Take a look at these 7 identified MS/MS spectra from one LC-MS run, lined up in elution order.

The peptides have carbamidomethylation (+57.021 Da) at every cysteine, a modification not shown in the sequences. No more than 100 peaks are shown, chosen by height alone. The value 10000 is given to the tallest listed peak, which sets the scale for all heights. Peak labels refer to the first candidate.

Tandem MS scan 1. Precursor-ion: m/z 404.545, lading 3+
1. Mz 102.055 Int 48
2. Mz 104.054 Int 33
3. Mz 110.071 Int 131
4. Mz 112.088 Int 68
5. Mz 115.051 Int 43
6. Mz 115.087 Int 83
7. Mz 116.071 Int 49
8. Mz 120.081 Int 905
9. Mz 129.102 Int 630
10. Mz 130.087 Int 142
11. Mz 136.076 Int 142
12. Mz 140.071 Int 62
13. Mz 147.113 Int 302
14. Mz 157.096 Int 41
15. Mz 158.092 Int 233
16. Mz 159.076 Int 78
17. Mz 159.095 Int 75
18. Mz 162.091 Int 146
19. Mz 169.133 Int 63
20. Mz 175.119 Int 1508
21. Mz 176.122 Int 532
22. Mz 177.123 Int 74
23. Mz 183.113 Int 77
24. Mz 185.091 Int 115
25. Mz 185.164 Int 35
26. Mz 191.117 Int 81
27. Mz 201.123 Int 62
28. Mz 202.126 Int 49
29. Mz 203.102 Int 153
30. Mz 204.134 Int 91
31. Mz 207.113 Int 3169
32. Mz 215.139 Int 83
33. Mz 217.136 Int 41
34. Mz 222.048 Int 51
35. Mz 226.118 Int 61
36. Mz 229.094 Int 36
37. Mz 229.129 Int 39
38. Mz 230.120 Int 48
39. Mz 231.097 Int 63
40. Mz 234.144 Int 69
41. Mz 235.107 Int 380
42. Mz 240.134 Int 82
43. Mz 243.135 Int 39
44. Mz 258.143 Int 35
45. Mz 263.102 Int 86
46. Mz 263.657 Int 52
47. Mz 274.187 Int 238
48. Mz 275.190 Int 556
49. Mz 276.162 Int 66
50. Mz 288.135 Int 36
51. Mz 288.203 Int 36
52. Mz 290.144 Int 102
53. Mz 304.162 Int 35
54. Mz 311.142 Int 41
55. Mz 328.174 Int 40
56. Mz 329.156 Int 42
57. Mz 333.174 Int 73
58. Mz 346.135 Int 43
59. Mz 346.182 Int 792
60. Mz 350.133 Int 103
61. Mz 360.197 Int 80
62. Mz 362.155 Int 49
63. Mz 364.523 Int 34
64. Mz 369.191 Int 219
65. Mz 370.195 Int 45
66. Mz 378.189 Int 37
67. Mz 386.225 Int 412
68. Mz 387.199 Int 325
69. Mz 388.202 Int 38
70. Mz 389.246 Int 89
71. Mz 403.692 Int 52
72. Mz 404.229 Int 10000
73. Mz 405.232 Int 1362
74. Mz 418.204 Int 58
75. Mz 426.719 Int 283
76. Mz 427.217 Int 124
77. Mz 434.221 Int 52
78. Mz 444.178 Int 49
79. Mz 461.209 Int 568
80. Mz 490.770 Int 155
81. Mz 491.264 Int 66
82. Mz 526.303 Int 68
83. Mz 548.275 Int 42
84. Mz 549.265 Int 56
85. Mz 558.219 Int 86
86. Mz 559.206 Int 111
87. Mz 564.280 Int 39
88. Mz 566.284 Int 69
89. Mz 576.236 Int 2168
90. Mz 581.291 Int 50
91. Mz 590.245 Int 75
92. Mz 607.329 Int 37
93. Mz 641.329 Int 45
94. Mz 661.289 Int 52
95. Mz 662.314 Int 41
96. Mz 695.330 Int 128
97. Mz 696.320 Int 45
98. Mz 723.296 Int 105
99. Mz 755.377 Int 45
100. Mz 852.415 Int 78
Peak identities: 175.119 y1; 276.162 y2; 389.246 y3; 526.303 y4; 263.657 y4++; 641.329 y5; 755.377 y6; 378.189 y6++; 852.415 y7; 426.719 y7++; 490.770 y8++; 231.097 b2; 158.092 y1-NH3; 369.191 y6-H2O++; 418.204 y7-NH3++; 203.102 a2; 102.055 imm. E; 110.071 imm. H; 112.088 imm. R-NH3; 159.095 y1-NH3 isotope; 427.217 y7++ isotope
Possible identities:
#1 TEKPNDHLTR picked at isotope +1 (confidence 99%)
Modified residues: none; Formula: C50H83N17O18; Intensity explained: 12%; Bonds covered: 8 of 9; Precursor neutral mass: 1210.613 Da (M+1 peak)

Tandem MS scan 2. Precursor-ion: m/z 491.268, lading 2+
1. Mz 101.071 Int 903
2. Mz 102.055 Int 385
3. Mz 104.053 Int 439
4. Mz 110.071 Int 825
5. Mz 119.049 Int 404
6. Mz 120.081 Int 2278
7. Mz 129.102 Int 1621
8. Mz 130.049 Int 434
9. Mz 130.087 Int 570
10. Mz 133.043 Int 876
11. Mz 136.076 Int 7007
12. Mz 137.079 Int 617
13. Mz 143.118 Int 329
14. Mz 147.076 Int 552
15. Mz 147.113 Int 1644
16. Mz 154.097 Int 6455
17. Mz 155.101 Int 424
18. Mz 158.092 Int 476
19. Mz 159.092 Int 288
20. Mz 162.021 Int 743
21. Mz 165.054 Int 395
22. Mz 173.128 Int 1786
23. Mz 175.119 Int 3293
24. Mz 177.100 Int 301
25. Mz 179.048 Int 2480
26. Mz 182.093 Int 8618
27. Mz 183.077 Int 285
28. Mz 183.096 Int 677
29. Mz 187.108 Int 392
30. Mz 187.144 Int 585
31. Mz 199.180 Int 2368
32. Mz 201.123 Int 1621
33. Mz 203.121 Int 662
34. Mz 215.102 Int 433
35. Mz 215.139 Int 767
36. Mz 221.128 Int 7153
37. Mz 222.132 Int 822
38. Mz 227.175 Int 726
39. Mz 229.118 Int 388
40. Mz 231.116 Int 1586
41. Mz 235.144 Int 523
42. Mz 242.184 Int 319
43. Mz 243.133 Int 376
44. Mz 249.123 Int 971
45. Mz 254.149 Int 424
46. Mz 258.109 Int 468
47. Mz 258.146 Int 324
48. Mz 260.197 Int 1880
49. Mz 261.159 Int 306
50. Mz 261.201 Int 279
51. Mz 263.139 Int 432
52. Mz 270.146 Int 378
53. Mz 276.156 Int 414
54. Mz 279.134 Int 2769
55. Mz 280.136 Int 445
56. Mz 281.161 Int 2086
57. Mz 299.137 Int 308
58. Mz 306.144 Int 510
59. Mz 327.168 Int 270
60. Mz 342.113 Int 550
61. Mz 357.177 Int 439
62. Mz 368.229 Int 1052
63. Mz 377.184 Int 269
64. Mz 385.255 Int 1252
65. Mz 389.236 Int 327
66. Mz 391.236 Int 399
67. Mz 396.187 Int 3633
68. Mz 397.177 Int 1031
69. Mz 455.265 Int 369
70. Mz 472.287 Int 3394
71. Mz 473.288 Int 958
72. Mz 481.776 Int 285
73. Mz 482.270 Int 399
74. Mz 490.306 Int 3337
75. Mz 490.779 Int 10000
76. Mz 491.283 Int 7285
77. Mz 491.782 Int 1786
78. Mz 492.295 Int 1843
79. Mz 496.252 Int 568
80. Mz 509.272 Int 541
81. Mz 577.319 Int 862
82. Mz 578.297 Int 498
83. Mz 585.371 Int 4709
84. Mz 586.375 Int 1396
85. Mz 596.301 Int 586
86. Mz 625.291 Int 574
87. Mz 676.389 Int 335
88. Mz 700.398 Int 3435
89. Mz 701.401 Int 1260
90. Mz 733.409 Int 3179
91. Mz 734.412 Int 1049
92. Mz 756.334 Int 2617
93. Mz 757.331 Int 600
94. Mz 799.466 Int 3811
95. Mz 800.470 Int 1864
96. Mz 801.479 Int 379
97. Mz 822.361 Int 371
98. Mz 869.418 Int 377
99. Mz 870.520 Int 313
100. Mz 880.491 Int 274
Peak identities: 147.113 y1; 276.156 y2; 389.236 y3; 577.319 y5; 676.389 y6; 733.409 y7; 880.491 y8; 249.123 b2; 306.144 b3; 129.102 y1-H2O; 130.087 y1-NH3; 258.146 y2-H2O; 231.116 b2-H2O; 221.128 a2; 102.055 imm. E; 120.081 imm. F; 222.132 a2 isotope; 734.412 y7 isotope
Possible identities:
#1 TFGVSTLEK (confidence 95%)
Modified residues: none; Formula: C44H72N10O15; Intensity explained: 17%; Bonds covered: 7 of 8; Protein's organism: Arabidopsis thaliana; Precursor neutral mass: 980.521 Da

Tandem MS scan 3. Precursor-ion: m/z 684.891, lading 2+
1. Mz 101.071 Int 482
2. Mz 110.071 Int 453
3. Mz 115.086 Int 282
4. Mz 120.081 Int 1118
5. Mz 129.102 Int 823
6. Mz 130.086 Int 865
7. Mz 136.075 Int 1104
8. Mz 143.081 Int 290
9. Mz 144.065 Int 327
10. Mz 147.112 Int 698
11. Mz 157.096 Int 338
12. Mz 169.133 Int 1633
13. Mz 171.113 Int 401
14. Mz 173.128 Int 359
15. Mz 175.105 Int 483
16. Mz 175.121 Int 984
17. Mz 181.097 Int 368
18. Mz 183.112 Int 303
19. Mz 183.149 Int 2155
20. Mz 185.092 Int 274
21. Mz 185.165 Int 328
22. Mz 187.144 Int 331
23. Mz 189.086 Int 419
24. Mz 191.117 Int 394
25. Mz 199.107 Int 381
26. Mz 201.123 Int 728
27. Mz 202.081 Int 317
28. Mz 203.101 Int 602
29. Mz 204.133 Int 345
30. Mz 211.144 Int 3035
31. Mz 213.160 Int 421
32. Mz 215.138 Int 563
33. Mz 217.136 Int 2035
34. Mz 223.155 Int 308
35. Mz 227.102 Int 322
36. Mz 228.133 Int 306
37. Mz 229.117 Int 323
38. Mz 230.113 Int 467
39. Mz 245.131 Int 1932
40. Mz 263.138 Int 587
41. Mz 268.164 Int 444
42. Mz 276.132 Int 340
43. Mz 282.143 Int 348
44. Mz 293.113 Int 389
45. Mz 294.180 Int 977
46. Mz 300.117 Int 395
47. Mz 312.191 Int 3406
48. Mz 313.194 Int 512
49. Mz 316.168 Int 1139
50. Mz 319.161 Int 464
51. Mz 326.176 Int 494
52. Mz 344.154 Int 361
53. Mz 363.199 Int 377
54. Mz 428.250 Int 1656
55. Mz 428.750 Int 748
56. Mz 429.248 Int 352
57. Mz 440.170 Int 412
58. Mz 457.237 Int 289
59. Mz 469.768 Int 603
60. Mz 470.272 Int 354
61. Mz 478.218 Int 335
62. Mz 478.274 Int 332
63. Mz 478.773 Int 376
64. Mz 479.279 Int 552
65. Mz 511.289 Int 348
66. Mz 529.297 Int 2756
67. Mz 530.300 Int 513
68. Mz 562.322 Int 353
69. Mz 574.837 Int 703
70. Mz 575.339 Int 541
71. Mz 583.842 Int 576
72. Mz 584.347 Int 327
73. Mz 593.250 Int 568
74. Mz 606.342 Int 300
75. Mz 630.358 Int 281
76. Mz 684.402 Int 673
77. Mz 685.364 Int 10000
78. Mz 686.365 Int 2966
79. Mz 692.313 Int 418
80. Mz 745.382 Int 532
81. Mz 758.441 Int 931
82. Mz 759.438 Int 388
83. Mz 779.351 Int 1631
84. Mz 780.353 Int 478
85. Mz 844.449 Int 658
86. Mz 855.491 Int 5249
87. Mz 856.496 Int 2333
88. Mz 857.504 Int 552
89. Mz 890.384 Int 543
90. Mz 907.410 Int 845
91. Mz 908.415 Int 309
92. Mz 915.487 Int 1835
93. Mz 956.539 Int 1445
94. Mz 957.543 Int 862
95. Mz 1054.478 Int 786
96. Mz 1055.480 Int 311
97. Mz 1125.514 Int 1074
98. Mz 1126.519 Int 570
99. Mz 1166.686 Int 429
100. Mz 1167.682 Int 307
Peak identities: 147.112 y1; 562.322 y6; 758.441 y8; 855.491 y9; 428.250 y9++; 956.539 y10; 478.773 y10++; 1166.686 y12; 583.842 y12++; 203.101 b2; 129.102 y1-H2O; 130.086 y1-NH3; 469.768 y10-H2O++; 574.837 y12-H2O++; 185.092 b2-H2O; 282.143 b3-H2O; 175.105 a2; 202.081 int. SGG; 228.133 int. GGL; 294.180 int. PPV; 312.191 int. TPL; 511.289 int. PVSGGL; 313.194 int. TPL isotope; 428.750 y9++ isotope; 429.248 y9++ 2nd isotope; 470.272 y10-H2O++ isotope; 575.339 y12-H2O++ isotope; 584.347 y12++ isotope; 759.438 y8 isotope; 856.496 y9 isotope; 857.504 y9 2nd isotope; 957.543 y10 isotope; 1167.682 y12 isotope
Possible identities:
#1 TTPLTPPVSGGLTK (confidence 99%)
Modified residues: none; Formula: C61H105N15O20; Intensity explained: 33%; Bonds covered: 6 of 13; Precursor neutral mass: 1367.767 Da

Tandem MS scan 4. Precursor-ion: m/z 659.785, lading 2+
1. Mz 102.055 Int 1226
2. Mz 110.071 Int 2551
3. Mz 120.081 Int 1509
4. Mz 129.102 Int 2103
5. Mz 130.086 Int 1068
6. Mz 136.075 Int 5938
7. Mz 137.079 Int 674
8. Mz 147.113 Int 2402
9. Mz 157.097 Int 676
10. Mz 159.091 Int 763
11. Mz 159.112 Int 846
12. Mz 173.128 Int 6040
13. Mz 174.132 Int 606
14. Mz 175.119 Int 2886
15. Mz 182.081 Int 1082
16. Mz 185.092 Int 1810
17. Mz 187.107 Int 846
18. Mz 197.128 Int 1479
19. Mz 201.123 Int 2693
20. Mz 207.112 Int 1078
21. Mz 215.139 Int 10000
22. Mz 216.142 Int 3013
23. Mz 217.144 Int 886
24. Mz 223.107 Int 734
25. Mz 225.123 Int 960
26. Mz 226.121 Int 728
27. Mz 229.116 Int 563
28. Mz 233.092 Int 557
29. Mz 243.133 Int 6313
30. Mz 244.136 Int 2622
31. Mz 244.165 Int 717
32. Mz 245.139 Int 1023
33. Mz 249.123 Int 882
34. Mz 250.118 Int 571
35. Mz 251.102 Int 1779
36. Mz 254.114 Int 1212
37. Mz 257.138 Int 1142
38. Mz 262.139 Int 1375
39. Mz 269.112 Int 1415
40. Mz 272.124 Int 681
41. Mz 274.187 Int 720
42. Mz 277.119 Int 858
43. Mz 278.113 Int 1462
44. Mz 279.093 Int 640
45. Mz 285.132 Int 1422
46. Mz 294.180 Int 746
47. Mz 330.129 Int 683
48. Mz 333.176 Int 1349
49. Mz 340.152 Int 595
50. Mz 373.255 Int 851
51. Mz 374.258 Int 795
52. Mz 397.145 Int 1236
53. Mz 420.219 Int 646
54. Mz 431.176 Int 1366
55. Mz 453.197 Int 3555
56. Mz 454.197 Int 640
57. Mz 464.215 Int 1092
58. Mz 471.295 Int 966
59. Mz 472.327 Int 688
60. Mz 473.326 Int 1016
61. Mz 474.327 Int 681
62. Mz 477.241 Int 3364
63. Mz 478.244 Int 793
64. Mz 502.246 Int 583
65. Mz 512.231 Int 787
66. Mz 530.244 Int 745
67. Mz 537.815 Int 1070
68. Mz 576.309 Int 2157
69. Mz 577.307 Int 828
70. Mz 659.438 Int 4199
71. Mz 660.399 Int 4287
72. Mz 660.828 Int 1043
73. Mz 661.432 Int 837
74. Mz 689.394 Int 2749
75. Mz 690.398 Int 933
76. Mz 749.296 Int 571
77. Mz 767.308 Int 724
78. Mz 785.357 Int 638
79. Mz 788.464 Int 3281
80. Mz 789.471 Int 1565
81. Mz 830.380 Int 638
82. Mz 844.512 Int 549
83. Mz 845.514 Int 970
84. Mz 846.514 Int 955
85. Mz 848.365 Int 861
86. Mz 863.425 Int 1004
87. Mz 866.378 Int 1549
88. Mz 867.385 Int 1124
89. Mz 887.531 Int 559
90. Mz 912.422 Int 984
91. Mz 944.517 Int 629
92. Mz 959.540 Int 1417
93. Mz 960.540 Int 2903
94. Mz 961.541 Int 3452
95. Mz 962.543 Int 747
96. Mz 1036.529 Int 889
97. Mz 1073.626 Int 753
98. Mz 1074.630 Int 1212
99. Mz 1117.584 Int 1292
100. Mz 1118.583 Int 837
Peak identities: 182.081 y1; 269.112 y2; 453.197 y4; 397.145 b4; 767.308 b7; 866.378 b8; 251.102 y2-H2O; 749.296 b7-H2O; 848.365 b8-H2O; 110.071 imm. H; 136.075 imm. Y; 159.091 imm. W; 137.079 imm. Y isotope; 454.197 y4 isotope; 867.385 b8 isotope
Possible identities:
#1 DGHSPSWVPSSY (confidence 85%)
#2 anything else (confidence 15%)
Modified residues: none; Formula: C59H79N15O20; Intensity explained: 16%; Bonds covered: 5 of 11; Precursor neutral mass: 1317.555 Da

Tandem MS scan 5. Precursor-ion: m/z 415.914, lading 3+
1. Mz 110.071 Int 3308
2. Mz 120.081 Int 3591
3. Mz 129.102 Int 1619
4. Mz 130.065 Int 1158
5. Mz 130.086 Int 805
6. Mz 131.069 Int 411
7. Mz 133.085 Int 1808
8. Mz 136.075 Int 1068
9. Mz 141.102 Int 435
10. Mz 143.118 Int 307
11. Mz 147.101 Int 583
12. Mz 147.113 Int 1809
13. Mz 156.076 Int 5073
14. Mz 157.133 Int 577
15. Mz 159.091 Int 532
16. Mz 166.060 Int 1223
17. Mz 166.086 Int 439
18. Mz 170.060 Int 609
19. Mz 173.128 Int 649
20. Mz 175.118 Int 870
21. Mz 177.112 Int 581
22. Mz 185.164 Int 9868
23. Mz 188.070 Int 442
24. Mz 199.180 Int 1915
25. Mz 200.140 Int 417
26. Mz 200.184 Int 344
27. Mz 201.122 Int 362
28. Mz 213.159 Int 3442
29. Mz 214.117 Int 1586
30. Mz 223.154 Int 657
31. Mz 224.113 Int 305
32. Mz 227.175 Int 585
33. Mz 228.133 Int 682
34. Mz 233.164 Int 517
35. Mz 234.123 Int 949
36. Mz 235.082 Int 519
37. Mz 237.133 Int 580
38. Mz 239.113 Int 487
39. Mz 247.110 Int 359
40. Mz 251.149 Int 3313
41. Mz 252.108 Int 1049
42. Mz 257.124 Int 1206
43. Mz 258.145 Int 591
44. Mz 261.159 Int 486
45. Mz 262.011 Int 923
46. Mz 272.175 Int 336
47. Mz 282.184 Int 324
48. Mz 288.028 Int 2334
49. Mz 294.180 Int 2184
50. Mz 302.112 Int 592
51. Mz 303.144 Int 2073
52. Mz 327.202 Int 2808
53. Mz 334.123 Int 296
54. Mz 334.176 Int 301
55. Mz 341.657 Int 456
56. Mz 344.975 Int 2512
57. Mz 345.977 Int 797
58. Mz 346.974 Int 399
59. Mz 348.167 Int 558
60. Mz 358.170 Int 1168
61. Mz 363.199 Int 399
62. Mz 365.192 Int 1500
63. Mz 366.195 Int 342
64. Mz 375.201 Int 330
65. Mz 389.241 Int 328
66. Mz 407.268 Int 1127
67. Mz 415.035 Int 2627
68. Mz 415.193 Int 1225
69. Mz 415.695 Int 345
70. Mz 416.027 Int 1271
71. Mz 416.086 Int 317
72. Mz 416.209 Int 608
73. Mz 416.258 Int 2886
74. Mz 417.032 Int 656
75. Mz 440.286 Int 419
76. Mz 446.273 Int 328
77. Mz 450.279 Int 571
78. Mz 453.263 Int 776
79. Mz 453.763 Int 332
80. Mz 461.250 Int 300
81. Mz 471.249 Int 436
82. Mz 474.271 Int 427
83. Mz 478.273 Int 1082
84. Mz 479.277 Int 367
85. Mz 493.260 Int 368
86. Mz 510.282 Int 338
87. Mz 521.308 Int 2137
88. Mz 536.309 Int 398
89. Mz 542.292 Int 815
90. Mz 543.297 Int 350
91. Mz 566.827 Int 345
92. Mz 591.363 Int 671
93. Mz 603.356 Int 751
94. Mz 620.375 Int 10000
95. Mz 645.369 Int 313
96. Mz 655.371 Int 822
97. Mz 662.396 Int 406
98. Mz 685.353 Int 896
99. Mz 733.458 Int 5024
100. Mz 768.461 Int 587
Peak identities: 156.076 y1; 257.124 y2; 358.170 y3; 471.249 y4; 542.292 y5; 655.371 y6; 768.461 y7; 453.263 y8++; 510.282 y9++; 566.827 y10++; 227.175 b2; 478.273 b4; 591.363 b5; 239.113 y2-H2O; 461.250 b4-NH3; 199.180 a2; 450.279 a4; 110.071 imm. H; 200.184 a2 isotope; 453.763 y8++ isotope; 479.277 b4 isotope; 543.297 y5 isotope
Possible identities:
#1 ILNHLLALTTH (confidence 99%)
Modified residues: none; Formula: C57H96N16O15; Intensity explained: 18%; Bonds covered: 10 of 10; Precursor neutral mass: 1244.720 Da

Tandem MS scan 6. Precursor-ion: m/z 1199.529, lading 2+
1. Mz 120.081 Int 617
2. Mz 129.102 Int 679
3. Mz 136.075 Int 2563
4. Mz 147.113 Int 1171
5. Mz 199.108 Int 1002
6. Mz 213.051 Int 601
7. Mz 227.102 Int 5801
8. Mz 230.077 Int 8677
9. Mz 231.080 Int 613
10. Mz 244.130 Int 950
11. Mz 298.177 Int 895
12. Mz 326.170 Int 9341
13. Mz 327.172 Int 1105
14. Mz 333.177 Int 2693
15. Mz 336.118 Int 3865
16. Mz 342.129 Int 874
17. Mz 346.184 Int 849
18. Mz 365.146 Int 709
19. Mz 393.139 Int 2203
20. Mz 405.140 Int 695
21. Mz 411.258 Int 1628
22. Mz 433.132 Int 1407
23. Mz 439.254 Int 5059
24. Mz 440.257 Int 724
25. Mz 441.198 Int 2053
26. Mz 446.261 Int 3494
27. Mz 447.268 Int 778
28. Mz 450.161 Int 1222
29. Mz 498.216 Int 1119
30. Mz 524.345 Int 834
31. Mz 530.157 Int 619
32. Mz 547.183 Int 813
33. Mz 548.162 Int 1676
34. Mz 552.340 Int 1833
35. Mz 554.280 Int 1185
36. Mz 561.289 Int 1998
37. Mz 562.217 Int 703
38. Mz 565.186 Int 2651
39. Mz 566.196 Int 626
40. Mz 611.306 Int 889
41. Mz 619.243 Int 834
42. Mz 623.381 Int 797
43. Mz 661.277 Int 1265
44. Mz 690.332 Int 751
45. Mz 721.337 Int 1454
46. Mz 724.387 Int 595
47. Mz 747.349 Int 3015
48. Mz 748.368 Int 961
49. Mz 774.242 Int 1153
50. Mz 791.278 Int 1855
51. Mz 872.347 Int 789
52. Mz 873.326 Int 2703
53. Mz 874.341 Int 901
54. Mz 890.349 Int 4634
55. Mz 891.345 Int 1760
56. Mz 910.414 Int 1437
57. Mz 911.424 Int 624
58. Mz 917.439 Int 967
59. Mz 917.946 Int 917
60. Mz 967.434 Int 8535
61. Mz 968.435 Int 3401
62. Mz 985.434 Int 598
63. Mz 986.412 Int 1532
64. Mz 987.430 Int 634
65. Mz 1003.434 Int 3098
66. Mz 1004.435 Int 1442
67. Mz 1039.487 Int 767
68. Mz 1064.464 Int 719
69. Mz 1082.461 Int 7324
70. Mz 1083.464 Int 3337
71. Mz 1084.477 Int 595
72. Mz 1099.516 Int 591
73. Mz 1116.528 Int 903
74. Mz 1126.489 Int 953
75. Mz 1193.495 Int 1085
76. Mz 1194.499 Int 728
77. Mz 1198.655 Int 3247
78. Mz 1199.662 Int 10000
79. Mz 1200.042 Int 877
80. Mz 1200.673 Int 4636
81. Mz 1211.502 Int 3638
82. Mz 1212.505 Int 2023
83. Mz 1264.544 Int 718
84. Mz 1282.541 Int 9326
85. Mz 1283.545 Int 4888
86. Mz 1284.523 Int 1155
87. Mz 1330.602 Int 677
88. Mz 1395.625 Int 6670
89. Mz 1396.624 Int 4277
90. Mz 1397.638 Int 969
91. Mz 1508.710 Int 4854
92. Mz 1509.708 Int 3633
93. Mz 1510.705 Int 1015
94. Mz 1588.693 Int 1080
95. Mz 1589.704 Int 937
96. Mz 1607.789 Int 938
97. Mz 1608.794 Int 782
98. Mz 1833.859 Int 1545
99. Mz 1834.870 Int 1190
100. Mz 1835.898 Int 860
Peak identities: 147.113 y1; 333.177 y3; 446.261 y4; 561.289 y5; 690.332 y6; 747.349 y7; 910.414 y8; 967.434 y9; 1082.461 y10; 1211.502 y11; 1282.541 y12; 1395.625 y13; 1508.710 y14; 1607.789 y15; 1833.859 y17; 917.439 y17++; 230.077 b2; 393.139 b3; 450.161 b4; 565.186 b5; 791.278 b7; 890.349 b8; 1003.434 b9; 1116.528 b10; 129.102 y1-H2O; 1193.495 y11-H2O; 213.051 b2-NH3; 433.132 b4-NH3; 548.162 b5-NH3; 872.347 b8-H2O; 873.326 b8-NH3; 986.412 b9-NH3; 365.146 a3; 199.108 int. PE-CO; 227.102 int. PE; 326.170 int. PEV; 336.118 int. YGD; 342.129 int. DPE; 439.254 int. PEVI; 441.198 int. DPEV; 552.340 int. PEVII; 136.075 imm. Y; 231.080 b2 isotope; 327.172 int. PEV isotope; 440.257 int. PEVI isotope; 447.268 y4 isotope; 891.345 b8 isotope; 911.424 y8 isotope; 917.946 y17++ isotope; 968.435 y9 isotope; 1004.435 b9 isotope; 1083.464 y10 isotope; 1194.499 y11-H2O isotope; 1212.505 y11 isotope; 1283.545 y12 isotope; 1396.624 y13 isotope; 1397.638 y13 2nd isotope; 1509.708 y14 isotope; 1510.705 y14 2nd isotope; 1608.794 y15 isotope; 1834.870 y17 isotope
Possible identities:
#1 DNYGDPEVIIAEN[+0.9840]GYGEDLGEK (confidence 99%)
Modified residues: deamidation on N13; Formula: C103H152N24O42; Intensity explained: 77%; Bonds covered: 18 of 21; Precursor neutral mass: 2397.043 Da

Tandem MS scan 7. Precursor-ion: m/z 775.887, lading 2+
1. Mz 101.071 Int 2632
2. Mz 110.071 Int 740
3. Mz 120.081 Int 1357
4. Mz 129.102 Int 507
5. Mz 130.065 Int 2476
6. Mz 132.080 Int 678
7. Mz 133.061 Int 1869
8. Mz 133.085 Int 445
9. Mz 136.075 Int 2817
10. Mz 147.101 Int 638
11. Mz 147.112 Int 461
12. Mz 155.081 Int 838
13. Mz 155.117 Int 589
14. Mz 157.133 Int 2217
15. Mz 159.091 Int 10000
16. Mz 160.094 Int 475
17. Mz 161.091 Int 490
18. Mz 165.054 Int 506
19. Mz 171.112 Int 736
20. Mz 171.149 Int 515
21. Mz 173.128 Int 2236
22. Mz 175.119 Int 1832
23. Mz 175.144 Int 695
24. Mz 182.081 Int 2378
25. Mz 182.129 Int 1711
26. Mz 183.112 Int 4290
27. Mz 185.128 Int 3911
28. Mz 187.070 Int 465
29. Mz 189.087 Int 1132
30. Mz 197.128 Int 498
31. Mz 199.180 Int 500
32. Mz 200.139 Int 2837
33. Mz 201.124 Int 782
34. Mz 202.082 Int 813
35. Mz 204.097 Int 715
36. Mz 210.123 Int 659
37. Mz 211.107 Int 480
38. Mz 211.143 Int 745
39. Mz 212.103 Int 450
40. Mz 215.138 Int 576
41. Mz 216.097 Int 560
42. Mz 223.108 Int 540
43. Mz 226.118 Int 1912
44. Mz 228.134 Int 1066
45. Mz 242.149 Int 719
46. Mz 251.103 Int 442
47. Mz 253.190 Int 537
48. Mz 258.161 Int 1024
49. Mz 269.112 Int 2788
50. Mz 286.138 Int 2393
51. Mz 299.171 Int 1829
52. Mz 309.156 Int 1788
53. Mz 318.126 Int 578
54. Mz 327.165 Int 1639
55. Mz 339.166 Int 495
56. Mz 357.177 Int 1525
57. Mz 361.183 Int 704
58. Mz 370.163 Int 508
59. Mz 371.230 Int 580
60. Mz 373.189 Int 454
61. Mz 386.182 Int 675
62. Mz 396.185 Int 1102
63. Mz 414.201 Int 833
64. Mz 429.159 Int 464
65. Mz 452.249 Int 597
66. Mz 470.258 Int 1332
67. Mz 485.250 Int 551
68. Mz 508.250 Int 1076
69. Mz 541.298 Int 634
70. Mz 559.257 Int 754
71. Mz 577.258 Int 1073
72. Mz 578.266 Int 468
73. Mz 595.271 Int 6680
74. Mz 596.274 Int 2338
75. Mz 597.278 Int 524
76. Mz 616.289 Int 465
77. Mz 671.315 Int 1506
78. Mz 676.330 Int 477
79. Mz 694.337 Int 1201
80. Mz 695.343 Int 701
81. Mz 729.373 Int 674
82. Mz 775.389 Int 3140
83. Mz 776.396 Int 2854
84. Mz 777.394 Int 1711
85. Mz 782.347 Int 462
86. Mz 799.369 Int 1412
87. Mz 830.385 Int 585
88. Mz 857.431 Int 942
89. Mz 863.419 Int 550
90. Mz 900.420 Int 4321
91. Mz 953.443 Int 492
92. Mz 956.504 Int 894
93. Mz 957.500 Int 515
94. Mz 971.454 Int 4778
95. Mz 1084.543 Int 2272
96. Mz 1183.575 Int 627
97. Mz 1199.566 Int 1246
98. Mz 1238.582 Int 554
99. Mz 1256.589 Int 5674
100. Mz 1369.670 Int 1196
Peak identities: 182.081 y1; 269.112 y2; 370.163 y3; 595.271 y6; 694.337 y7; 171.112 b2; 299.171 b3; 485.250 b4; 616.289 b5; 729.373 b6; 857.431 b7; 956.504 b8; 251.103 y2-H2O; 577.258 y6-H2O; 676.330 y7-H2O; 226.118 int. PGA; 327.165 int. PGAT; 373.189 int. MLQ; 386.182 int. AQW; 414.201 int. PGATS; 101.071 imm. Q; 136.075 imm. Y; 159.091 imm. W; 160.094 imm. W isotope; 578.266 y6-H2O isotope; 596.274 y6 isotope; 597.278 y6 2nd isotope; 695.343 y7 isotope; 957.500 b8 isotope
Possible identities:
#1 VAQWMLQVPGATSY (confidence 99%)
Modified residues: none; Formula: C71H107N17O20S; Intensity explained: 34%; Bonds covered: 10 of 13; Precursor neutral mass: 1549.759 Da

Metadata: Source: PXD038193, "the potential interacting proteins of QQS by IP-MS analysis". The sample was prepared from Arabidopsis thaliana. The study looks for proteins that interact with QQS in Arabidopsis anthers at flower stages 12-15. Anthers from plants overexpressing tagged QQS (35S:QQS-Flag or 35S:QQS-GFP) and from wild type were immunoprecipitated with anti-FLAG or anti-GFP and analysed by MS. Wild type serves as the background control for each tag. Recorded for this sample: material: anthers; time: flower stage 12-15; genotype: QQS overexpression (35S:QQS-GFP); extract: anti-GFP immunoprecipitation. The proteins underwent trypsin digestion. Mass spectrometer: LTQ. Fragmentation method: HCD.